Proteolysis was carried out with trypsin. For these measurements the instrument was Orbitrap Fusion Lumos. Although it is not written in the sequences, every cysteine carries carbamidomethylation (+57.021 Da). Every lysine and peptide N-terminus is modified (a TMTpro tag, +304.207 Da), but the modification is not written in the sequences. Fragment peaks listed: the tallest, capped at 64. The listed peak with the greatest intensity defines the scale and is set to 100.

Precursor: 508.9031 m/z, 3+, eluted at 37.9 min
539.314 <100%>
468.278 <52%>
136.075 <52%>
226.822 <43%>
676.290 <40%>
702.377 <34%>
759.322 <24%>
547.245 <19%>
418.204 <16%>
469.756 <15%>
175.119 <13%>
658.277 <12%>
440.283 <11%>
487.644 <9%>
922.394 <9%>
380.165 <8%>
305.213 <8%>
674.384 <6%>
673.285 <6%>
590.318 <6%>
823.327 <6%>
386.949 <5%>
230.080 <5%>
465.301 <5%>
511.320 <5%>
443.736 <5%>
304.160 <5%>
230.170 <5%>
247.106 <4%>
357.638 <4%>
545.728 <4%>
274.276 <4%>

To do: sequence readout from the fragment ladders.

Neutral precursor mass: 1523.687 Da, from m/z 508.9031 at charge 3+.

In the y series, reading runs from the C-terminus and begins at water plus a proton (19.018):
y1 175.119: +156.101 = R
y2 304.160: +129.041 = E
y3 418.204: +114.044 = N
y4 547.245: +129.041 = E
y5 676.290: +129.045 = E
y6 823.327: +147.037 = M(+15.99)
Intact peptide (MH+) less the final y ion: 701.37 = an unresolved gap

b series from the N-terminal end, starting value H+ (1.007):
b1 468.278: +467.271 = Y with the terminal +304.21
b2 539.314: +71.036 = A
b3 702.377: +163.063 = Y

The peptide assignment is YAYM[Oxidation]EENER, for which the calculated mass is 1523.689 Da.

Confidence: firm, 99%
Marked peaks:
imm(Y)	136.075
y1	175.119
y2	304.160
whole tag	305.213
y3	418.204
a1	440.283
b1	468.278
a2	511.320
b2	539.314
y4	547.245
y5-H2O	658.277
a3	674.384
y5	676.290
b3	702.377
y6-CH4SO	759.322
y6	823.327
y7-CH4SO	922.394